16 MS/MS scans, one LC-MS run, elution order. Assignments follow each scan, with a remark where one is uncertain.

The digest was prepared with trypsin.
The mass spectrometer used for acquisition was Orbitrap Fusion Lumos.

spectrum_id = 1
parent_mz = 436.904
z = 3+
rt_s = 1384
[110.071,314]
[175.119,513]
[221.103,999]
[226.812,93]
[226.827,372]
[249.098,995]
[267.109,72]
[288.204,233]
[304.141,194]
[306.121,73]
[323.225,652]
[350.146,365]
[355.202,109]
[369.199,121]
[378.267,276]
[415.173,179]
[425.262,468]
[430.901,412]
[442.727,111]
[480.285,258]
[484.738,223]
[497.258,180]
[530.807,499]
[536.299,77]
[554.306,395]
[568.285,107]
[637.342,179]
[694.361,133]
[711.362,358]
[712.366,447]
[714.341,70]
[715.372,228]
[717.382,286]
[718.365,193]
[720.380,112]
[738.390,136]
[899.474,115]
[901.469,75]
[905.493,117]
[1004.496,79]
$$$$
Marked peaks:
| m/z | ion |
|---|---|
| 110.071 | imm H |
| 175.119 | y(1)+ |
| 288.204 | y(2)+ |
| 350.146 | internal T(-h2o)EH |
| 369.199 | b(4)-H2O++ |
| 425.262 | y(3)+ |
| 430.901 | precursor-H2O+++ |
| 442.727 | b(5)++ |
| 536.299 | y(4)-H2O+ |
| 554.306 | y(4)+ |
| 637.342 | y(5)+ |
| 720.380 | y(6)-H2O+ |
| 738.390 | y(6)+ |
ID: (tmtpro)-EHTT(-h2o)EHLR (very likely)
Elemental formula: C50[13C]7H90N16[15N]2O17
Measured neutral mass: 1307.690 Da

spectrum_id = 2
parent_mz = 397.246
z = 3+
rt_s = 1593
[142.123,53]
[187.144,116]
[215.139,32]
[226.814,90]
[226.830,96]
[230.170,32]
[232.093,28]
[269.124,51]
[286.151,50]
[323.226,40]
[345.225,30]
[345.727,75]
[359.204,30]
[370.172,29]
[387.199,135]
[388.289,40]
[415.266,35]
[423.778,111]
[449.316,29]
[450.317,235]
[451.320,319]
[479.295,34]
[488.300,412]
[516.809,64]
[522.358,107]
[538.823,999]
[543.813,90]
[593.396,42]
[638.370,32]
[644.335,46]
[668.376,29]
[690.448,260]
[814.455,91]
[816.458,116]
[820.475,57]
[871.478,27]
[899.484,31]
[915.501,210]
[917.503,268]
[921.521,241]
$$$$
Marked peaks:
| m/z | ion |
|---|---|
| 187.144 | a(2)+ |
| 215.139 | b(2)+ |
| 286.151 | internal ER |
| 345.727 | y(4)++ |
| 387.199 | internal TER |
| 415.266 | y(5)-NH3++ |
| 423.778 | y(5)++ |
| 451.320 | y(1)+ |
| 479.295 | y(6)-H2O++ |
| 488.300 | y(6)++ |
| 522.358 | y(2)+ |
| 538.823 | y(7)++ |
| 593.396 | y(3)+ |
| 668.376 | b(6)+ |
| 690.448 | y(4)+ |
ID: LTERPAAK(tmtpro) (near certain)
Elemental formula: C46[13C]7H93N13[15N]2O15
Measured neutral mass: 1188.716 Da

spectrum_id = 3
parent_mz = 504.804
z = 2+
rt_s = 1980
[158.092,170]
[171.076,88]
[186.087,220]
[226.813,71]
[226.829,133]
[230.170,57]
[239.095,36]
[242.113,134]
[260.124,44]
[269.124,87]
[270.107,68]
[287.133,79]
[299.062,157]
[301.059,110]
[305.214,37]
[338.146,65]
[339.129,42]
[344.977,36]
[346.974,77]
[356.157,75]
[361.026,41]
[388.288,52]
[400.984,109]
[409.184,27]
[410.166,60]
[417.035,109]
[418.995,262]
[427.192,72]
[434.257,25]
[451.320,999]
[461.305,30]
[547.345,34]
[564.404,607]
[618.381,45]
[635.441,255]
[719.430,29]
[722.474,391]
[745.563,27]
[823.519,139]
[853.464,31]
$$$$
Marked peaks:
| m/z | ion |
|---|---|
| 158.092 | a(2)+ |
| 186.087 | b(2)+ |
| 242.113 | internal ATS-H2O |
| 260.124 | internal ATS |
| 269.124 | b(3)-H2O+ |
| 270.107 | b(3)-NH3+ |
| 287.133 | b(3)+ |
| 305.214 | cleaved tag |
| 356.157 | b(4)-H2O+ |
| 427.192 | b(5)-H2O+ |
| 451.320 | y(1)+ |
| 564.404 | y(2)+ |
| 635.441 | y(3)+ |
| 722.474 | y(4)+ |
| 823.519 | y(5)+ |
ID: NATSAIK(tmtpro) (near certain)
Elemental formula: C37[13C]7H78N10[15N]2O14
Measured neutral mass: 1007.593 Da

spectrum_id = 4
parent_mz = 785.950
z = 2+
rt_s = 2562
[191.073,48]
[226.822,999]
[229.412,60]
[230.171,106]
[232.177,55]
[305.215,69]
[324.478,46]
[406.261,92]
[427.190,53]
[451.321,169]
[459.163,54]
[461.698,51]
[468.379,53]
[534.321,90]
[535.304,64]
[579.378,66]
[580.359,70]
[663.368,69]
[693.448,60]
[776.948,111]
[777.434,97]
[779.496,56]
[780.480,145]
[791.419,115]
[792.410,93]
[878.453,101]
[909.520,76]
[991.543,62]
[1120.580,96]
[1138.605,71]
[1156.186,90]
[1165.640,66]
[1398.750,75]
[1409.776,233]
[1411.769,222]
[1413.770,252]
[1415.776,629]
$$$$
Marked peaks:
| m/z | ion |
|---|---|
| 305.215 | cleaved tag |
| 406.261 | b(1)+ |
| 451.321 | y(1)+ |
| 534.321 | b(2)+ |
| 580.359 | y(2)+ |
| 693.448 | y(3)+ |
| 776.948 | precursor-H2O++ |
| 777.434 | precursor-NH3++ |
| 780.480 | y(4)+ |
| 791.419 | b(4)+ |
| 878.453 | b(5)+ |
| 909.520 | y(5)+ |
| 991.543 | b(6)+ |
| 1120.580 | b(7)+ |
| 1165.640 | y(7)+ |
ID: (tmtpro)-TQQESLQ(deam)K(tmtpro) (near certain)
Elemental formula: C55[13C]14H117N13[15N]4O23
Measured neutral mass: 1569.885 Da

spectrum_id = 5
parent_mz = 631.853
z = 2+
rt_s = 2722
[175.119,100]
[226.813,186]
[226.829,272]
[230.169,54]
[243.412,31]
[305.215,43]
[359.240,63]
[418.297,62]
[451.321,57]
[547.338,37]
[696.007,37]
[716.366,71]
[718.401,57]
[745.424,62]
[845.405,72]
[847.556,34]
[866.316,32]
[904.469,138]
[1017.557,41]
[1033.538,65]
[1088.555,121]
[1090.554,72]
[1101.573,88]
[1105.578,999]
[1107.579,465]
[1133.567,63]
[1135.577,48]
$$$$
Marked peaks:
| m/z | ion |
|---|---|
| 175.119 | y(1)+ |
| 305.215 | cleaved tag |
| 359.240 | y(3)+ |
| 418.297 | b(1)+ |
| 547.338 | b(2)+ |
| 716.366 | y(7)+ |
| 718.401 | b(4)+ |
| 845.405 | y(8)+ |
| 904.469 | b(6)+ |
| 1017.557 | b(7)+ |
ID: (tmtpro)-LEGNGQ(deam)LAR (very likely)
Elemental formula: C47[13C]7H92N14[15N]2O18
Measured neutral mass: 1261.691 Da

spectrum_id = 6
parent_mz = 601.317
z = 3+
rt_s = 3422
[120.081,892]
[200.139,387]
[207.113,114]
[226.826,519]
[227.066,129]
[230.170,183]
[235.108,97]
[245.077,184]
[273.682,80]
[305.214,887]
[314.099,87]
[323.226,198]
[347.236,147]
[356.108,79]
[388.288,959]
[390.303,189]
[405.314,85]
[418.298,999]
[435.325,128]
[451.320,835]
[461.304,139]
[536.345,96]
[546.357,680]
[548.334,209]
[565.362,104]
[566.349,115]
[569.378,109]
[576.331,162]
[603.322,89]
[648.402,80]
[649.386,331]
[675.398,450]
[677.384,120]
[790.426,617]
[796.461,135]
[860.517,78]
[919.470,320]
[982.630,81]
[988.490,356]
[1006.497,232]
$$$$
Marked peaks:
| m/z | ion |
|---|---|
| 120.081 | imm F |
| 207.113 | internal SF-CO |
| 227.066 | internal ED-H2O |
| 235.108 | internal SF |
| 245.077 | internal ED |
| 305.214 | cleaved tag |
| 390.303 | a(1)+ |
| 418.298 | b(1)+ |
| 451.320 | y(1)+ |
| 546.357 | b(2)+ |
| 548.334 | y(2)+ |
| 649.386 | y(3)+ |
| 675.398 | b(3)+ |
| 790.426 | b(4)+ |
| 796.461 | y(4)+ |
| 919.470 | b(5)+ |
| 988.490 | b(6)-H2O+ |
| 1006.497 | b(6)+ |
ID: (tmtpro)-LQEDESFTN(-nh3)K(tmtpro) (likely)
Measured neutral mass: 1800.929 Da

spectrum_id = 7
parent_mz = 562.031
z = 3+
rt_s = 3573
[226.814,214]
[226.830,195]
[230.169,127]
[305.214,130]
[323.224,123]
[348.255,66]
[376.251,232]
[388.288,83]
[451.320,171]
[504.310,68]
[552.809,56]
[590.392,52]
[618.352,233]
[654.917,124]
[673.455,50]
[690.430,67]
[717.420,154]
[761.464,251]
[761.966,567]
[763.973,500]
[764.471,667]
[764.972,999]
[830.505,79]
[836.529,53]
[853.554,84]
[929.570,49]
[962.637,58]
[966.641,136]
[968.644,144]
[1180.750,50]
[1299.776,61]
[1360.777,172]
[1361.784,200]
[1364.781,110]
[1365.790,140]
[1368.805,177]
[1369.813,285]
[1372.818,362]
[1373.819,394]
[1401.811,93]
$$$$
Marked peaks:
| m/z | ion |
|---|---|
| 305.214 | cleaved tag |
| 348.255 | a(1)+ |
| 376.251 | b(1)+ |
| 504.310 | b(2)+ |
| 590.392 | y(2)-NH3+ |
| 618.352 | b(3)+ |
| 717.420 | b(4)+ |
| 830.505 | b(5)+ |
| 836.529 | y(4)-NH3+ |
| 853.554 | y(4)+ |
| 929.570 | b(6)+ |
| 966.641 | y(5)+ |
ID: (tmtpro)-AQNVIVFK(tmtpro)R as its M+1 isotope (very likely)
Elemental formula: C65[13C]14H133N17[15N]4O18
Measured neutral mass: 1683.071 Da (M+1 peak)

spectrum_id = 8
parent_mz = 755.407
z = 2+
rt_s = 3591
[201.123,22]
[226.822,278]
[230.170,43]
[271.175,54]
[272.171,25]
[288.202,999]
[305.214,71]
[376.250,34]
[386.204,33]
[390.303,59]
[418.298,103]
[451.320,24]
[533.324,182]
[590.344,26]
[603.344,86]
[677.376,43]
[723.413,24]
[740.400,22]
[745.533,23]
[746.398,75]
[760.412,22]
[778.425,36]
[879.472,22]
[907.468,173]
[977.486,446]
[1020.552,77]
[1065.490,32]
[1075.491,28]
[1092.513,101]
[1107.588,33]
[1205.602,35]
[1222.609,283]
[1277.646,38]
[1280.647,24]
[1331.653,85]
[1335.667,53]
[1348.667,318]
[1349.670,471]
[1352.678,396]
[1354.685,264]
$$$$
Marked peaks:
| m/z | ion |
|---|---|
| 201.123 | internal IS |
| 271.175 | y(2)-NH3+ |
| 288.202 | y(2)+ |
| 305.214 | cleaved tag |
| 386.204 | y(3)-NH3+ |
| 390.303 | a(1)+ |
| 418.298 | b(1)+ |
| 533.324 | b(2)+ |
| 590.344 | b(3)+ |
| 603.344 | y(5)+ |
| 677.376 | b(4)+ |
| 746.398 | precursor-H2O++ |
| 760.412 | b(5)-H2O+ |
| 778.425 | b(5)+ |
| 879.472 | a(6)+ |
| 907.468 | b(6)+ |
| 977.486 | y(9)+ |
| 1020.552 | b(7)+ |
| 1075.491 | y(10)-NH3+ |
| 1092.513 | y(10)+ |
| 1107.588 | b(8)+ |
| 1222.609 | b(9)+ |
ID: (tmtpro)-LN(deam)GSTEISDLR (toss-up); else (tmtpro)-IN(deam)GSTEISDLR (toss-up)
I/L variants: identical fragment masses.
Measured neutral mass: 1508.799 Da

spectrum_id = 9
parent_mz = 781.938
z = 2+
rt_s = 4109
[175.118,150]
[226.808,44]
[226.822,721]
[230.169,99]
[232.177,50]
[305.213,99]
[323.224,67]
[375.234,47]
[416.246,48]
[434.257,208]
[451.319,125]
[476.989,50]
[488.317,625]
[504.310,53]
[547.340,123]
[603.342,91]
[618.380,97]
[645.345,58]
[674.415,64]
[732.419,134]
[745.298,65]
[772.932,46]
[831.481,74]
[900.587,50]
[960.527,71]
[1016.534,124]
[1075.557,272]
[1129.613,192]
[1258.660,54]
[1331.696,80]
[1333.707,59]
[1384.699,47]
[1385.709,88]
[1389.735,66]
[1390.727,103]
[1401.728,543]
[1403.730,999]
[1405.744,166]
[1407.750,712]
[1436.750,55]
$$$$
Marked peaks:
| m/z | ion |
|---|---|
| 175.118 | y(1)+ |
| 305.213 | cleaved tag |
| 375.234 | y(3)+ |
| 434.257 | b(1)+ |
| 488.317 | y(4)+ |
| 547.340 | b(2)+ |
| 603.342 | y(5)+ |
| 618.380 | b(3)+ |
| 732.419 | b(4)+ |
| 772.932 | precursor-H2O++ |
| 831.481 | b(5)+ |
| 960.527 | b(6)+ |
| 1016.534 | y(9)+ |
| 1075.557 | b(7)+ |
| 1129.613 | y(10)+ |
ID: (tmtpro)-ELANVQ(deam)DLTVR (near certain)
Elemental formula: C61[13C]7H116N16[15N]2O23
Measured neutral mass: 1561.861 Da

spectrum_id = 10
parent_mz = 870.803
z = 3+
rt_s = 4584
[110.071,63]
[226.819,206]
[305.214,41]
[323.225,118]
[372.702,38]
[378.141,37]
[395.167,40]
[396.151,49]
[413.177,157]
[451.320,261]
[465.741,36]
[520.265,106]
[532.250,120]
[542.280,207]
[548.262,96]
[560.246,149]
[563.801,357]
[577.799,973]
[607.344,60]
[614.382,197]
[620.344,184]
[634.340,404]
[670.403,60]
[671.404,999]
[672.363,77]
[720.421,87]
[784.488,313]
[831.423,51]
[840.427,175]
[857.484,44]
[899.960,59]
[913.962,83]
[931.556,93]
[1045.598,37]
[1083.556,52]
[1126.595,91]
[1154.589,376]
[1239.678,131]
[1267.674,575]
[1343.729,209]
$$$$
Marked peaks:
| m/z | ion |
|---|---|
| 110.071 | imm H |
| 305.214 | cleaved tag |
| 413.177 | internal PGGSN |
| 451.320 | y(1)+ |
| 542.280 | b(7)++ |
| 560.246 | internal PGGSNF |
| 577.799 | b(8)++ |
| 614.382 | y(2)+ |
| 634.340 | b(9)++ |
| 671.404 | y(3)+ |
| 672.363 | y(10)++ |
| 784.488 | y(4)+ |
| 831.423 | b(14)-H2O++ |
| 840.427 | b(14)++ |
| 913.962 | b(15)++ |
| 931.556 | y(5)+ |
| 1045.598 | y(6)+ |
| 1083.556 | b(7)+ |
| 1126.595 | a(8)+ |
| 1154.589 | b(8)+ |
| 1239.678 | a(9)+ |
| 1267.674 | b(9)+ |
| 1343.729 | y(10)+ |
ID: (tmtpro)-Q(-nh3)IWHSSGAIPGGSNFIGYK(tmtpro) (likely)
Measured neutral mass: 2609.387 Da

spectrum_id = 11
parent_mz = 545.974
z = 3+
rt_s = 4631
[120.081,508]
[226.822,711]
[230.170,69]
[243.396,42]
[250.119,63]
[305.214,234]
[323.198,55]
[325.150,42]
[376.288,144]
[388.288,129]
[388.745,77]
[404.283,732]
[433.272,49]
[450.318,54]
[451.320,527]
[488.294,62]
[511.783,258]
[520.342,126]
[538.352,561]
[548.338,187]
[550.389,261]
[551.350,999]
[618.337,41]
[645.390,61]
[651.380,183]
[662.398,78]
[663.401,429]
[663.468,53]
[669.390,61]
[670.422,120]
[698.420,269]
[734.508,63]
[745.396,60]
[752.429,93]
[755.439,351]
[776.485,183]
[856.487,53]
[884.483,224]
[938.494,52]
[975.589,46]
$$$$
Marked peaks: no ion series assigned
ID: no reliable match
Measured neutral mass: 1634.900 Da

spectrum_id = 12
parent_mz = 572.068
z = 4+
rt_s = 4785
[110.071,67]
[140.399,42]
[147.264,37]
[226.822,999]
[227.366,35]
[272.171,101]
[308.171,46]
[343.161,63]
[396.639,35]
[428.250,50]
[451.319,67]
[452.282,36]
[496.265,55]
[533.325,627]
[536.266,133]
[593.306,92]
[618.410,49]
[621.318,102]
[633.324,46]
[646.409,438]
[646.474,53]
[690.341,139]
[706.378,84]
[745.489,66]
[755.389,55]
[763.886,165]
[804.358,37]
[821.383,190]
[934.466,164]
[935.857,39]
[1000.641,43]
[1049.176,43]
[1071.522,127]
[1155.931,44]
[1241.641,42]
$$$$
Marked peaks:
| m/z | ion |
|---|---|
| 110.071 | imm H |
| 272.171 | y(2)+ |
| 308.171 | internal GIH |
| 343.161 | internal N(deam)GIG |
| 496.265 | y(4)+ |
| 533.325 | b(2)+ |
| 536.266 | y(9)++ |
| 618.410 | a(3)+ |
| 621.318 | y(11)++ |
| 633.324 | y(5)+ |
| 646.409 | b(3)+ |
| 690.341 | y(6)+ |
| 706.378 | y(13)++ |
| 763.886 | y(14)++ |
| 804.358 | y(7)-NH3+ |
| 821.383 | y(7)+ |
| 934.466 | y(8)+ |
| 1071.522 | y(9)+ |
| 1241.641 | y(11)+ |
ID: (tmtpro)-LDLIN(deam)GIGIHLMGHSHPR (very likely)
Elemental formula: C95[13C]7H166N28[15N]2O27S
Measured neutral mass: 2284.243 Da

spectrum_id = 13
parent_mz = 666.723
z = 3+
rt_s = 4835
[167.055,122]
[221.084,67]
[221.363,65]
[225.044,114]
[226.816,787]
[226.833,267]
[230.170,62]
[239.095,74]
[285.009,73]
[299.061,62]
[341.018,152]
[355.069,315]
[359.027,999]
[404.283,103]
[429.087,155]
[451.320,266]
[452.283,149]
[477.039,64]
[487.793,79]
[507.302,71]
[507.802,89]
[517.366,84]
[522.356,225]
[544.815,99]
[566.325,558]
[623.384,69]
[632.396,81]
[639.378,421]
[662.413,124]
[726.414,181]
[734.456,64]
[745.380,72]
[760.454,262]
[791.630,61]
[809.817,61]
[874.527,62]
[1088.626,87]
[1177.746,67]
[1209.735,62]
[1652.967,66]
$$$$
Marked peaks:
| m/z | ion |
|---|---|
| 404.283 | b(1)+ |
| 451.320 | y(1)+ |
| 517.366 | b(2)+ |
| 522.356 | y(2)+ |
| 632.396 | b(3)+ |
| 662.413 | y(4)-CH4SO+ |
| 726.414 | y(4)+ |
| 760.454 | b(4)+ |
| 1088.626 | b(8)+ |
ID: (tmtpro)-VIN(deam)QLTGGLAGM(ox)AK(tmtpro) (very likely)
Elemental formula: C75[13C]14H154N18[15N]4O26S
Measured neutral mass: 1997.147 Da

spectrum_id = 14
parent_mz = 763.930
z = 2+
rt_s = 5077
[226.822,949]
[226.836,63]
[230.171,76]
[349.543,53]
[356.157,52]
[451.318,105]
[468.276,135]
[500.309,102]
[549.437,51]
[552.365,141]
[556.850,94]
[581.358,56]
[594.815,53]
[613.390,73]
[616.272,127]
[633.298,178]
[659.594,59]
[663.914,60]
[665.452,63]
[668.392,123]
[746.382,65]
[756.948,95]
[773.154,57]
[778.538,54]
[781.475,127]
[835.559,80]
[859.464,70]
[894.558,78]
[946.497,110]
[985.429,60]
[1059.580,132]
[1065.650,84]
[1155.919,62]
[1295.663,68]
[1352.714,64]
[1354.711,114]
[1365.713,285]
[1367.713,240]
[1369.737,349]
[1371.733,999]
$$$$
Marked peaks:
| m/z | ion |
|---|---|
| 356.157 | y(3)-NH3+ |
| 468.276 | b(1)+ |
| 581.358 | b(2)+ |
| 616.272 | y(5)-NH3+ |
| 633.298 | y(5)+ |
| 668.392 | b(3)+ |
| 746.382 | y(6)+ |
| 781.475 | b(4)+ |
| 859.464 | y(7)+ |
| 894.558 | b(5)+ |
| 946.497 | y(8)+ |
| 1059.580 | y(9)+ |
ID: (tmtpro)-YLSLLPYTD(-h2o)R (toss-up); else (tmtpro)-YLSLLPYT(-h2o)DR (toss-up)
Same sequence; the site is what is uncertain.
Measured neutral mass: 1525.845 Da

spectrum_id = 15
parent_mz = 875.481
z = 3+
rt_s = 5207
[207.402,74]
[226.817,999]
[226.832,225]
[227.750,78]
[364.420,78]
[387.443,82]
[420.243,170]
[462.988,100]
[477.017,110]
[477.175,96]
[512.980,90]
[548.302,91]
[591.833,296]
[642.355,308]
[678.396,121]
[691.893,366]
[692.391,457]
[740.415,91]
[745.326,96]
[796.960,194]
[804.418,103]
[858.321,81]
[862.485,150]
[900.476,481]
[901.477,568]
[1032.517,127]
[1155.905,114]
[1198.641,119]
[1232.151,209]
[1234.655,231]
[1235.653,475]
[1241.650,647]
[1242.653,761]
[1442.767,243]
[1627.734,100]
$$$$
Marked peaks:
| m/z | ion |
|---|---|
| 420.243 | b(1)+ |
| 548.302 | b(2)+ |
| 591.833 | b(5)++ |
| 642.355 | b(6)++ |
| 691.893 | b(7)++ |
| 692.391 | b(7)++ isotope |
| 740.415 | b(8)++ |
| 796.960 | b(9)++ |
| 862.485 | b(10)++ |
| 900.476 | y(7)+ |
| 901.477 | y(7)+ isotope |
| 1241.650 | y(10)+ |
| 1242.653 | y(10)+ isotope |
ID: (tmtpro)-DQSK(tmtpro)DTVPLMPPWLMTR as its M+1 isotope (near certain)
Elemental formula: C105[13C]14H193N25[15N]4O32S2
Measured neutral mass: 2623.421 Da (M+1 peak)

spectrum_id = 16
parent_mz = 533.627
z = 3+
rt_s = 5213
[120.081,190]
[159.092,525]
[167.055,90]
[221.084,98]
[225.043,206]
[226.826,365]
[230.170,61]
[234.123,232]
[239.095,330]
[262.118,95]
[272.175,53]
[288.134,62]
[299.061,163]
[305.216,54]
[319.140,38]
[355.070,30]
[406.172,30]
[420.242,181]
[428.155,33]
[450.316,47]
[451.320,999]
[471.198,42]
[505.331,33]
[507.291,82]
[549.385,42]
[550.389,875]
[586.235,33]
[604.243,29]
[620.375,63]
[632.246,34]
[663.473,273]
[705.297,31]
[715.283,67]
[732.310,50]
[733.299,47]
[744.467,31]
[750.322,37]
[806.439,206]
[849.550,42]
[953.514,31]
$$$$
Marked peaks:
| m/z | ion |
|---|---|
| 120.081 | imm F |
| 159.092 | imm W |
| 234.123 | a(2)+ |
| 262.118 | b(2)+ |
| 288.134 | internal WT |
| 305.216 | cleaved tag |
| 319.140 | b(3)+ |
| 406.172 | b(4)+ |
| 451.320 | y(1)+ |
| 550.389 | y(2)+ |
| 632.246 | b(6)-NH3+ |
| 663.473 | y(3)+ |
| 732.310 | b(7)-H2O+ |
| 733.299 | b(7)-NH3+ |
| 750.322 | b(7)+ |
| 849.550 | y(4)+ |
ID: NFGSGWTWLVK(tmtpro) (near certain)
Elemental formula: C71[13C]7H112N16[15N]2O18
Measured neutral mass: 1597.859 Da